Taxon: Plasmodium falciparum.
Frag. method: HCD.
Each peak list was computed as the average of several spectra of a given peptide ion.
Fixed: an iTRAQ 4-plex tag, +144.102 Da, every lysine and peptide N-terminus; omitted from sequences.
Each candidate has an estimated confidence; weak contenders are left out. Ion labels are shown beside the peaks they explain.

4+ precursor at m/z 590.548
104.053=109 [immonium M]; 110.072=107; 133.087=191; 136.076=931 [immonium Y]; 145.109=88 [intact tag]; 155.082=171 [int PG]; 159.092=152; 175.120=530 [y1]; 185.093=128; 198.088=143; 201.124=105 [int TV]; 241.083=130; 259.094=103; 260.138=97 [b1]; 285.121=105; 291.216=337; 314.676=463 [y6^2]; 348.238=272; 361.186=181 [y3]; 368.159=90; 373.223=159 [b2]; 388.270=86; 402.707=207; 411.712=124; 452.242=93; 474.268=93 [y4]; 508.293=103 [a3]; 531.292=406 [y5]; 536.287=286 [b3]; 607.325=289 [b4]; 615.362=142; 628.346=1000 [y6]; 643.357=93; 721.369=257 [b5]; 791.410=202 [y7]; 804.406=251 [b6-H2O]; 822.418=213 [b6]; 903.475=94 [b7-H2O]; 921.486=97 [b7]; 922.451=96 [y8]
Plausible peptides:
1. DLYANTVLSGGTTMYPGIADR (almost certain)
Modified residues: only the fixed ones | Elemental formula: C100[13C]3H163N26[15N]O34S | Calculated monoisotopic mass: 2358.1647 Da | Bonds covered: 14 of 20 | Residues the ladder does not order: L8-T13, A19-D20